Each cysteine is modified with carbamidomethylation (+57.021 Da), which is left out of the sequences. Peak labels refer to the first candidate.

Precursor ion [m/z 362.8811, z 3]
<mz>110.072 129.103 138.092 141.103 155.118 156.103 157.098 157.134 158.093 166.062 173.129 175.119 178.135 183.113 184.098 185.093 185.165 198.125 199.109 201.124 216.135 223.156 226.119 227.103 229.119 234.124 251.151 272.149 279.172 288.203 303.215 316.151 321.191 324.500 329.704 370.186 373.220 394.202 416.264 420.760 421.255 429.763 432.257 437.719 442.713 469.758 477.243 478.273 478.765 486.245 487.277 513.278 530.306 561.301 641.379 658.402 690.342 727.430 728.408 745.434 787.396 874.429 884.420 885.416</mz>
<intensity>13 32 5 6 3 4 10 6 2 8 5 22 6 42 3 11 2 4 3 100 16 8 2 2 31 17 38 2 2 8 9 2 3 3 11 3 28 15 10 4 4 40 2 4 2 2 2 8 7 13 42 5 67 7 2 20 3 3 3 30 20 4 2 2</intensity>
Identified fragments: {"175.119": "y1", "288.203": "y2", "416.264": "y3", "530.306": "y4", "658.402": "y5", "329.704": "y5++", "745.434": "y6", "373.220": "y6++", "429.763": "y7++", "487.277": "y8++", "229.119": "b2", "279.172": "b5++", "158.093": "y1-NH3", "513.278": "y4-NH3", "641.379": "y5-NH3", "321.191": "y5-NH3++", "727.430": "y6-H2O", "728.408": "y6-NH3", "420.760": "y7-H2O++", "478.273": "y8-H2O++", "478.765": "y8-NH3++", "201.124": "a2", "198.125": "int. SK-H2O", "216.135": "int. SK", "316.151": "int. DLS"}
Likeliest peptide: LDLSKNQIR
How sure: near certain
Theoretical neutral mass: 1085.6193 Da | Precursor error: +2.0 ppm | Bonds covered: 8 of 8 | Protein's organism: Homo sapiens | Residues the ladder does not order: none

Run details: Organism of origin: Homo sapiens. Cleaved with trypsin. Fragmentation | HCD.